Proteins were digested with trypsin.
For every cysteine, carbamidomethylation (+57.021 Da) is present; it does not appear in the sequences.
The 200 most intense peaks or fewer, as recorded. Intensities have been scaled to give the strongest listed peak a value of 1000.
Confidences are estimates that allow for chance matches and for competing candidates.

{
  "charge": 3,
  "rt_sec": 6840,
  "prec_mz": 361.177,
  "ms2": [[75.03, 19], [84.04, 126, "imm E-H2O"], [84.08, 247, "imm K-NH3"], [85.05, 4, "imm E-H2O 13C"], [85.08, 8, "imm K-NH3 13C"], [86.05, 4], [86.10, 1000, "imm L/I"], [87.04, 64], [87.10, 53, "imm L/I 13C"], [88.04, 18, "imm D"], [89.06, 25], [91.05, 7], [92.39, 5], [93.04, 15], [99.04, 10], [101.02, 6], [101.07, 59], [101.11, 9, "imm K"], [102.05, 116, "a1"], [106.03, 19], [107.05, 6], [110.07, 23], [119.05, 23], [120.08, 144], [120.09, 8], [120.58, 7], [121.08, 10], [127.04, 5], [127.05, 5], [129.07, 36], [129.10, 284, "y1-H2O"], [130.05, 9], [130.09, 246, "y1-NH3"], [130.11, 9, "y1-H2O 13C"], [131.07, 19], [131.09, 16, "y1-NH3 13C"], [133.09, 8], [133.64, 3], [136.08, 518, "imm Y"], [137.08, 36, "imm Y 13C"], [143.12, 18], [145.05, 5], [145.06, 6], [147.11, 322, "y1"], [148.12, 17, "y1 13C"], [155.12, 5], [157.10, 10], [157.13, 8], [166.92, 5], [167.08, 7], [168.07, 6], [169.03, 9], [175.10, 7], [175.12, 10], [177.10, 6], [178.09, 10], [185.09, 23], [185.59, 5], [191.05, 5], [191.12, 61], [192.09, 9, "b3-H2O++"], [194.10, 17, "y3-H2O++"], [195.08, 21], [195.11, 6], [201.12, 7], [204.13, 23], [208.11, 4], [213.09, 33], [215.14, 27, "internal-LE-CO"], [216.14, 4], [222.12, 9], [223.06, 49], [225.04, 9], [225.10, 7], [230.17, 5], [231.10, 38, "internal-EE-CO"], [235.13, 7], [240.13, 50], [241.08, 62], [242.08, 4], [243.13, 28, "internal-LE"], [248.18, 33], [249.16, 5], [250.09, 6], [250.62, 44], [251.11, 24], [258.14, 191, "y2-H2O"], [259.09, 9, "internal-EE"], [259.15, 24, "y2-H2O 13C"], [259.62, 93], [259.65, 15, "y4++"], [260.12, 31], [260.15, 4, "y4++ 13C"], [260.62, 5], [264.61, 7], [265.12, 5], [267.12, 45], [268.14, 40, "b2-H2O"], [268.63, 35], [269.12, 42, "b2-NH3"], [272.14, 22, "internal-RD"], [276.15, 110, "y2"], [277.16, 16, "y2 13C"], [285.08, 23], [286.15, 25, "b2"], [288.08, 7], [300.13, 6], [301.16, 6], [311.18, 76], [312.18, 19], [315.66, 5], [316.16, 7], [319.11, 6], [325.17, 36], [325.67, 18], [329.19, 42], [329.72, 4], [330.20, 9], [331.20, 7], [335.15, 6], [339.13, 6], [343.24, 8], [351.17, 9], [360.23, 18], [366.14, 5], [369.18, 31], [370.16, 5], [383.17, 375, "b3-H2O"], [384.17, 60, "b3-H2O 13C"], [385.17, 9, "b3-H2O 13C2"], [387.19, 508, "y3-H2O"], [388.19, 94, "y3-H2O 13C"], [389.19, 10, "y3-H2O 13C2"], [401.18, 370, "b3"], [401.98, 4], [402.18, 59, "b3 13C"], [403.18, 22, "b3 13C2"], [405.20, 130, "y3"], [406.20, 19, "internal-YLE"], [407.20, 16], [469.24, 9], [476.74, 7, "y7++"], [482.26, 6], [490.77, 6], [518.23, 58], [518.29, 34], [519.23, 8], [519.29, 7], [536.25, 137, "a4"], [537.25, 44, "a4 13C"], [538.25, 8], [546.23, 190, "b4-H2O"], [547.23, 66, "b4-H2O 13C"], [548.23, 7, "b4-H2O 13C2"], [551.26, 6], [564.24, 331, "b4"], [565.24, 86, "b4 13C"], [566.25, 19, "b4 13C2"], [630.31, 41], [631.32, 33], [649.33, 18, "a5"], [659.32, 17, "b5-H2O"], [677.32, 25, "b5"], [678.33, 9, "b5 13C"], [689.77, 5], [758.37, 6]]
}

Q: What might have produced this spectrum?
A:
1) ERDYLEEK | firm, 99%

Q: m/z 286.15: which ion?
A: The ion b2 accounts for m/z 286.15: the first 2 residues (ER), charge 1+.

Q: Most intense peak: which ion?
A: The signal at m/z 86.10 is annotated imm L/I: the immonium ion of leucine or isoleucine.